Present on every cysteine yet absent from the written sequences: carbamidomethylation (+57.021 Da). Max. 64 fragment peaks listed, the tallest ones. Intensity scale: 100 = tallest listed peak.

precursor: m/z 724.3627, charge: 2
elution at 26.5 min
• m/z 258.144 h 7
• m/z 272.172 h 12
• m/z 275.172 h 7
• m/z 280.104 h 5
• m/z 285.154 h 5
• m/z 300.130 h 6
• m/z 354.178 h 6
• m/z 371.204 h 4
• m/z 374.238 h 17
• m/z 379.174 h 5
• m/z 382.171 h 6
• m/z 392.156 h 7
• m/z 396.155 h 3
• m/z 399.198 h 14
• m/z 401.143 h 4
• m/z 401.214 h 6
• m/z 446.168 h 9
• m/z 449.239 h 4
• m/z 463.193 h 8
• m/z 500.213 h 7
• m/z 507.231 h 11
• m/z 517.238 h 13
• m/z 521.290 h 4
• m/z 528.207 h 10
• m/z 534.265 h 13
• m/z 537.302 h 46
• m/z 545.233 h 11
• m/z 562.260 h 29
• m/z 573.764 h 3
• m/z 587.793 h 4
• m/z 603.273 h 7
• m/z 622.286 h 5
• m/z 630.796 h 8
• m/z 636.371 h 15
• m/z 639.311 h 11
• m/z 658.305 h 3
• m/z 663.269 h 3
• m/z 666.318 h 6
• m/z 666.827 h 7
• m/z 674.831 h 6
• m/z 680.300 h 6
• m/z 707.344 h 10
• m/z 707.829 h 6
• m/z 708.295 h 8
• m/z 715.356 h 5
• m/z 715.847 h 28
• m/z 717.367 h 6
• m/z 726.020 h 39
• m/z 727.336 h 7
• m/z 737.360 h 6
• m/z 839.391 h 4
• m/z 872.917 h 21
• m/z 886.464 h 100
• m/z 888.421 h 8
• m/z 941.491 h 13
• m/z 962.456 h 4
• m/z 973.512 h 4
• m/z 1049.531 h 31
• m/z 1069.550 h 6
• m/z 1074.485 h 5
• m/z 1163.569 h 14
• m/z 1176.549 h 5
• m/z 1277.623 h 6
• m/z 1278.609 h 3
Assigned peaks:
| m/z | ion |
|---|---|
| 275.172 | y2 +QK |
| 374.238 | y3 +V |
| 537.302 | y4 +Y |
| 636.371 | y5 +V |
| 886.464 | y7 +YS |
| 1049.531 | y8 +Y |
| 1163.569 | y9 +N |
| 1277.623 | y10 +N |
| 639.311 | y10^2+ |
| 674.831 | y11^2+ +A |
| 285.154 | b3 +VAN |
| 399.198 | b4 +N |
| 562.260 | b5 +Y |
| 1074.485 | b9 |
| 258.144 | y2-NH3 |
| 630.796 | y10-NH3^2+ |
| 666.318 | y11-NH3^2+ |
| 382.171 | b4-NH3 |
| 545.233 | b5-NH3 |
| 708.295 | b6-NH3 |
| 371.204 | a4 |
| 534.265 | a5 |
| 715.356 | precursor-H2O^2+ |
| 715.847 | precursor-NH3^2+ |
| 300.130 | internal-ANN |
| 392.156 | internal-NNY |
| 449.239 | internal-SVYV |
| 463.193 | internal-ANNY |
| 528.207 | internal-NYYS |
Matches: {"VANNYYSVYVQK": "secure"}
Modified residues: none
Intensity explained: 62%
Cleavages seen: 9 of 11
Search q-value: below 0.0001

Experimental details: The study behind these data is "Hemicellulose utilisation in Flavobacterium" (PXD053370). Taxon: Flavobacterium sp. F52. Sample conditions: material: whole cells; medium: minimal A medium with glucose. The digest was prepared with trypsin. Measured on Orbitrap Fusion.